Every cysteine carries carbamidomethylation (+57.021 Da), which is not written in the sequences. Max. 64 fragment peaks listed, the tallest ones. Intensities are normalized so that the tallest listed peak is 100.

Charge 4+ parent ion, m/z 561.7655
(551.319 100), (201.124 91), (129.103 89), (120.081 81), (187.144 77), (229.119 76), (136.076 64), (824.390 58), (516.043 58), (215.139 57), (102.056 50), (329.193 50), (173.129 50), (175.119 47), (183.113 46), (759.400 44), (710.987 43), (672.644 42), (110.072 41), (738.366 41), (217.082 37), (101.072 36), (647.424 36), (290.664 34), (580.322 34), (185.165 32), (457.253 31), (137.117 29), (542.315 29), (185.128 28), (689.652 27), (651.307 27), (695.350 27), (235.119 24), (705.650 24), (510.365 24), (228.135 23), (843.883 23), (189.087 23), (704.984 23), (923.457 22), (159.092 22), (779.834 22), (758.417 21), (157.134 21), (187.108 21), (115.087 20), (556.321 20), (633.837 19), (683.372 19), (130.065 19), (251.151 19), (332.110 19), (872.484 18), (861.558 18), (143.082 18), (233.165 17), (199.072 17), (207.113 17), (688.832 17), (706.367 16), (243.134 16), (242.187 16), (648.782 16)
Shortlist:
1) LDSELKNMQDM[Oxidation]VEDYRNK - about even, 50%
2) LDSELKNM[Oxidation]QDMVEDYRNK - about even, 40%
Positional isomers that this scan does not fully resolve.
Source protein: Keratin, type II cytoskeletal 1 (KRT1, P04264)
Observed mass: 2243.033 Da
Peak annotations, taking the likeliest candidate: 580.322 y4, 290.664 y4^2, 695.350 y5, 824.390 y6, 923.457 y7, 779.834 y12^2, 843.883 y13^2, 672.644 y16^3, 710.987 y17^3, 229.119 b2, 129.103 y1-18, 648.782 y10-17^2, 201.124 a2, 332.110 int. DSE, 101.072 imm. Q, 102.056 imm. E, 136.076 imm. Y

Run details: The sample was taken from Homo sapiens. Conditions of this sample: strain: SH-SY5Y; material: cells; genotype: tetracycline-inducible TrkA expression, induced; treatment: NGF, unstimulated control (SILAC mix); method: Q Exactive, triple SILAC labelling; extract: TrkA interactome pull-down; silac time points: 0, 5, 10 min. The digest was prepared with trypsin. Fragmentation used: HCD.